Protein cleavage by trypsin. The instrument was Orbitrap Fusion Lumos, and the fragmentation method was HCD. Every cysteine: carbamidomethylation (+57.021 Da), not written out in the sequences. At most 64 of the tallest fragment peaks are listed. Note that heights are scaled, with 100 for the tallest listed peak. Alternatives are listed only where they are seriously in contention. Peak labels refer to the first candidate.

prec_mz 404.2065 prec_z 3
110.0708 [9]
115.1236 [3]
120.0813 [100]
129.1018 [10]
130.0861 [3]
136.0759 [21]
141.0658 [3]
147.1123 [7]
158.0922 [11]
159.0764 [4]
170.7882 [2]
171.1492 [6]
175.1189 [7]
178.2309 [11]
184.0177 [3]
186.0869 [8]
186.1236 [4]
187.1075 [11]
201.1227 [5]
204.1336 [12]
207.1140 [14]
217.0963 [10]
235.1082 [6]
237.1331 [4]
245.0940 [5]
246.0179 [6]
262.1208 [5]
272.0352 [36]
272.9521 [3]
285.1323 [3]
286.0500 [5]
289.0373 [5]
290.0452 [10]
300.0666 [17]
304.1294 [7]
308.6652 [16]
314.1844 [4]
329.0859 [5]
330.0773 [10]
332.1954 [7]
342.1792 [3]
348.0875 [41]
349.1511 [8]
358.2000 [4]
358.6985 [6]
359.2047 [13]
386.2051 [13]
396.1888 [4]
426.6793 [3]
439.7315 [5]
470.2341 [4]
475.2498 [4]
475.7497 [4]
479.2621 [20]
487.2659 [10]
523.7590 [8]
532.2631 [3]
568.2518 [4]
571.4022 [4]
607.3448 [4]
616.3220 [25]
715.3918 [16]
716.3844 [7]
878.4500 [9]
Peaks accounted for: 147.1123 [y1] | 204.1336 [y2] | 332.1954 [y3] | 479.2621 [y4] | 616.3220 [y5] | 308.6652 [y5^2] | 715.3918 [y6] | 358.2000 [y6^2] | 878.4500 [y7] | 439.7315 [y7^2] | 475.2498 [y8^2] | 532.2631 [y9^2] | 262.1208 [b2] | 129.1018 [y1-H2O] | 130.0861 [y1-NH3] | 186.1236 [y2-H2O] | 187.1075 [y2-NH3] | 314.1844 [y3-H2O] | 523.7590 [y9-NH3^2] | 245.0940 [b2-NH3] | 158.0922 [internal-NA-CO] | 186.0869 [internal-NA] | 207.1140 [internal-AY-CO] | 235.1082 [internal-AY] | 237.1331 [internal-VH] | 349.1511 [internal-NAY] | 110.0708 [imm(H)] | 120.0813 [imm(F)] | 136.0759 [imm(Y)] | 475.7497 [y8^2 isotope]
Top candidate: FNAYVHFQGK [0.99]
Mods: none
Molecular formula: C58H79N15O14
Monoisotopic mass: 1209.5931 Da
Error: +3.8 ppm
Backbone bonds with an ion: 9 of 9
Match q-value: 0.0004
Order not fixed by the main ion series: none